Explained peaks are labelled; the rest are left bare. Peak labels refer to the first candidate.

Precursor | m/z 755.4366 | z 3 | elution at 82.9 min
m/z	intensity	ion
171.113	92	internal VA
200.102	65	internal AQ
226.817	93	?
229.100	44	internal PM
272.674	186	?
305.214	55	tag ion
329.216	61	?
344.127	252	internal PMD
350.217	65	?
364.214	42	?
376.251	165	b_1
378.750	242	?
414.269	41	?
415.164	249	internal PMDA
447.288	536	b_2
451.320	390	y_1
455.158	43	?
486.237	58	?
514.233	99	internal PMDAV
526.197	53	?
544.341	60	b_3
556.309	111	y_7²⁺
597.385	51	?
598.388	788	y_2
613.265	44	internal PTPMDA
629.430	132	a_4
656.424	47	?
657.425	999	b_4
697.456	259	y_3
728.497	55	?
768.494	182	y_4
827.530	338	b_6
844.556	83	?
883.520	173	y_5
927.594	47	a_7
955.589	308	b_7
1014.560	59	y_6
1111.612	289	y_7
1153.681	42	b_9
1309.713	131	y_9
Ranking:
  (+304.21)-AAPIVAQPTPMDAVFK(+304.21)	0.99
Molecular formula: C92[13C]14H172N20[15N]4O27S
Calculated mass: 2263.2896 Da
Precursor mass error: -0.7 ppm
Matched intensity: 84%
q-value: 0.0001
Residues the ladder does not order: V5-A6, P8-T9

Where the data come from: The sample was digested using trypsin. Source instrument: Orbitrap Fusion Lumos.